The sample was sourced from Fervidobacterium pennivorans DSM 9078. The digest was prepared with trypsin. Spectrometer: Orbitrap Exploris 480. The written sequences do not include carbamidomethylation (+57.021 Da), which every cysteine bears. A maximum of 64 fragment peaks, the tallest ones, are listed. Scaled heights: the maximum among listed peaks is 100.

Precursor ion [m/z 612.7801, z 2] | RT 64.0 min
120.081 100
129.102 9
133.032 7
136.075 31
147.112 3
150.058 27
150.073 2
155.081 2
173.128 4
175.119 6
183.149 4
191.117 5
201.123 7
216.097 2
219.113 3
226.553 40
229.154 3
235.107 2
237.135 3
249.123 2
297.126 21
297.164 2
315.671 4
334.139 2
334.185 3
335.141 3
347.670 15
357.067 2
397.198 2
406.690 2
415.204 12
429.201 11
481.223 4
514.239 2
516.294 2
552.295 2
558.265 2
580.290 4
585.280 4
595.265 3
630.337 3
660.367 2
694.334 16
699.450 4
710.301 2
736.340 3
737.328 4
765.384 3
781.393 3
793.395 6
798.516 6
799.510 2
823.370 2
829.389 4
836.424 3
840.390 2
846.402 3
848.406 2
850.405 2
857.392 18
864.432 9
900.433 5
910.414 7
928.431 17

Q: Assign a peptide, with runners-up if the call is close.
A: M[Oxidation]PVHVNYAFM
Certainty: high, 95%

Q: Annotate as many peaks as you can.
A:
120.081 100 immonium F
129.102 9 none
133.032 7 none
136.075 31 immonium Y
147.112 3 none
150.058 27 y1+
150.073 2 none
155.081 2 none
173.128 4 none
175.119 6 none
183.149 4 none
191.117 5 AF-CO internal
201.123 7 none
216.097 2 none
219.113 3 AF internal
226.553 40 none
229.154 3 none
235.107 2 YA internal
237.135 3 VH internal
249.123 2 none
297.126 21 y2+
297.164 2 none
315.671 4 none
334.139 2 none
334.185 3 PVH internal
335.141 3 none
347.670 15 b6++
357.067 2 none
397.198 2 none
406.690 2 none
415.204 12 none
429.201 11 b7++
481.223 4 b4+
514.239 2 HVNY internal
516.294 2 b5-CH4SO+
552.295 2 a5+
558.265 2 none
580.290 4 b5+
585.280 4 none
595.265 3 none
630.337 3 b6-CH4SO+
660.367 2 none
694.334 16 b6+
699.450 4 none
710.301 2 none
736.340 3 none
737.328 4 none
765.384 3 none
781.393 3 none
793.395 6 b7-CH4SO+
798.516 6 none
799.510 2 none
823.370 2 none
829.389 4 none
836.424 3 none
840.390 2 none
846.402 3 none
848.406 2 none
850.405 2 none
857.392 18 b7+
864.432 9 b8-CH4SO+
900.433 5 a8+
910.414 7 b8-H2O+
928.431 17 b8+

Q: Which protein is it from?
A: ABC-type sugar transport system, periplasmic component (Ferpe_0452, H9UAP9), residues 299 to 308.

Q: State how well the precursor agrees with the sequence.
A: Calculated m/z 612.7806 implies an error of -0.9 ppm.